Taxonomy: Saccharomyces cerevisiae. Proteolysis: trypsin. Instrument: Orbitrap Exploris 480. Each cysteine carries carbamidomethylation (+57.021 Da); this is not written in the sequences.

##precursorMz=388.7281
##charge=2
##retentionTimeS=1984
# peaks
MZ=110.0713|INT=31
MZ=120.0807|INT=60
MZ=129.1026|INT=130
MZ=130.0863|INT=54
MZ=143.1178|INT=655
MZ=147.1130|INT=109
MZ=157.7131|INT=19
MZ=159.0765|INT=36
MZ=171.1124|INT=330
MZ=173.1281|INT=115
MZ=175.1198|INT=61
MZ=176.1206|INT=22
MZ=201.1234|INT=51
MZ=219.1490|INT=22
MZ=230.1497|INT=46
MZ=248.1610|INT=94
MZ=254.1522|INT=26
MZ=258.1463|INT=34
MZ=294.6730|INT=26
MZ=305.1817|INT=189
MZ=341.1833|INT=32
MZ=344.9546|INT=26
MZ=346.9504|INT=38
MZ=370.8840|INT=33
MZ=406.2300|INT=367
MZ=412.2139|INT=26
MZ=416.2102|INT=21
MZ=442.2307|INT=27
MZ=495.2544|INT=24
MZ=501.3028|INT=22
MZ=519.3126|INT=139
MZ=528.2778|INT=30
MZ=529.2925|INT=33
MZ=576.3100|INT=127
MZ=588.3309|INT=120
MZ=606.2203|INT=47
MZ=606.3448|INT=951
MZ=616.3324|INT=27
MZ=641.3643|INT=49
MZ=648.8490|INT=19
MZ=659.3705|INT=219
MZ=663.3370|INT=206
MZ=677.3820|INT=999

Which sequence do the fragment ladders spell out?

Charge 2+ and m/z 388.7281 put the neutral mass of the precursor at 775.442 Da.

The y ladder begins at 19.018 (water plus a proton) and is read from the C-terminus:
y1 147.1130: +128.0952 = K
y2 248.1610: +101.0480 = T
y3 305.1817: +57.0207 = G
y4 406.2300: +101.0483 = T
y5 519.3126: +113.0826 = L/I
y6 606.3448: +87.0322 = S
y7 677.3820: +71.0372 = A
Gap between the last y ion and the whole peptide (MH+): 99.07 = V

Beginning at a proton (1.007), read the b ions from the N-terminus:
b2 171.1124: +170.1051 = a gap (could be A + V, or G + L/I, in either order)
b3 258.1463: +87.0339 = S
b? 529.2925: +271.1462 = a gap (could be D + R, in either order)
Beyond the last b ion, up to the whole peptide (MH+, less water): 229.15 = a gap (could be K + T, in either order)

The peptide matched here is VASLTGTK; its mass is calculated as 775.444 Da. These steps cannot tell L from I.

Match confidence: 0.99
Fragment matches: {"y1-H2O": 129.1026, "y1-NH3": 130.0863, "a2": 143.1178, "y1": 147.1130, "int(AS)": 159.0765, "b2": 171.1124, "int(SL-CO)": 173.1281, "int(SL)": 201.1234, "a3": 230.1497, "y2": 248.1610, "b3": 258.1463, "y6-H2O 2+": 294.6730, "y3": 305.1817, "y4": 406.2300, "y5-H2O": 501.3028, "y5": 519.3126, "b6": 529.2925, "y6-H2O": 588.3309, "y6": 606.3448, "y7-H2O": 659.3705, "y7": 677.3820}